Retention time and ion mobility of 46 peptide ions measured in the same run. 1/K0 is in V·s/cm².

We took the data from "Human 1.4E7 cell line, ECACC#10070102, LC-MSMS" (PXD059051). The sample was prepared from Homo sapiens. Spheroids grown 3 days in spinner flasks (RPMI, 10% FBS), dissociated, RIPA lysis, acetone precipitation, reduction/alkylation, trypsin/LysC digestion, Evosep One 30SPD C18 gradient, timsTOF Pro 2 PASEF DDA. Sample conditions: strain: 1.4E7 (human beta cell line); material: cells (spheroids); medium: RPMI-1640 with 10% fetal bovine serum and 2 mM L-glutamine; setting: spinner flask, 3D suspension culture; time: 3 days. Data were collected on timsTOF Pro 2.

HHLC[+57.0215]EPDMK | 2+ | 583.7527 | 6.5 min | 0.883
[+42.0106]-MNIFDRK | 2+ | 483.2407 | 29.1 min | 0.804
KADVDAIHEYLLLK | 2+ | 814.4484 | 29.9 min | 1.083
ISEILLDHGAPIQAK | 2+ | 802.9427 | 24.8 min | 1.102
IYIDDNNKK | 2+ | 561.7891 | 7.7 min | 0.879
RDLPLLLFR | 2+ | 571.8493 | 34.8 min | 0.882
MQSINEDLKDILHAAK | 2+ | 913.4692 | 33.3 min | 1.204
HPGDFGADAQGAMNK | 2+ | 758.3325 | 12.0 min | 0.987
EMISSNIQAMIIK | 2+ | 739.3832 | 34.3 min | 1.012
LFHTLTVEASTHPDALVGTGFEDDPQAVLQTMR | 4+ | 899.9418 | 36.5 min | 1.124
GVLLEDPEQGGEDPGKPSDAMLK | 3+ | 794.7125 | 25.8 min | 0.920
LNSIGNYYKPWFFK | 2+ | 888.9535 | 34.7 min | 1.122
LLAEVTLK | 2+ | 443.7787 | 23.3 min | 0.760
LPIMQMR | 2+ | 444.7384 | 23.1 min | 0.788
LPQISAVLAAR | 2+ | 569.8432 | 32.5 min | 0.873
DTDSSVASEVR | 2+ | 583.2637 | 11.1 min | 0.855
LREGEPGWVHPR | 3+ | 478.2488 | 11.7 min | 0.791
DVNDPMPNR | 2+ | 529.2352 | 11.0 min | 0.804
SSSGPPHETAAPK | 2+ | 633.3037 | 5.2 min | 0.889
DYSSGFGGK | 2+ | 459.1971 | 11.7 min | 0.759
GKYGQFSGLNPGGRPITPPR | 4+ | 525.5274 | 19.9 min | 0.884
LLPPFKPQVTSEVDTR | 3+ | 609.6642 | 26.1 min | 0.818
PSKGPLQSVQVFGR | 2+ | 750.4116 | 23.7 min | 1.006
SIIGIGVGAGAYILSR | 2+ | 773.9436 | 39.3 min | 1.156
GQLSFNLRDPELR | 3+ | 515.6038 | 28.1 min | 0.760
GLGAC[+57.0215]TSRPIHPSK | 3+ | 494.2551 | 7.1 min | 0.772
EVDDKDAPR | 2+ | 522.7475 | 4.9 min | 0.820
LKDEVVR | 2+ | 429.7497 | 6.4 min | 0.773
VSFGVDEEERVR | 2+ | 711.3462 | 16.8 min | 1.019
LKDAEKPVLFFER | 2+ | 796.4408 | 25.0 min | 1.058
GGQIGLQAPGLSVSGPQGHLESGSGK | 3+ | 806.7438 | 25.5 min | 0.931
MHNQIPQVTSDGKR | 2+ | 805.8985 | 9.0 min | 1.020
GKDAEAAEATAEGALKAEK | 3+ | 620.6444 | 16.6 min | 0.924
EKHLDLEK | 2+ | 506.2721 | 6.2 min | 0.831
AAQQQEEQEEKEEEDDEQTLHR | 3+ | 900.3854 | 9.8 min | 1.059
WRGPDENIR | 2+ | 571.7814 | 11.8 min | 0.867
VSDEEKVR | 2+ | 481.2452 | 4.7 min | 0.797
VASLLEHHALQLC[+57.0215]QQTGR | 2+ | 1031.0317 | 21.1 min | 1.211
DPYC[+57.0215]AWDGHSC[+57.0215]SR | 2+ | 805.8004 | 14.4 min | 1.027
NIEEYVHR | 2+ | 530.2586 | 13.6 min | 0.838
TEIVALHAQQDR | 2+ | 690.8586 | 13.2 min | 0.997
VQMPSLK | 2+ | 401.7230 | 18.2 min | 0.762
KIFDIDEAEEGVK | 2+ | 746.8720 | 23.8 min | 0.988
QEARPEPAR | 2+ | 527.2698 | 4.5 min | 0.808
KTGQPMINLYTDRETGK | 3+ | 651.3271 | 16.9 min | 0.879
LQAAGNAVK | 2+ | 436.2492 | 6.4 min | 0.770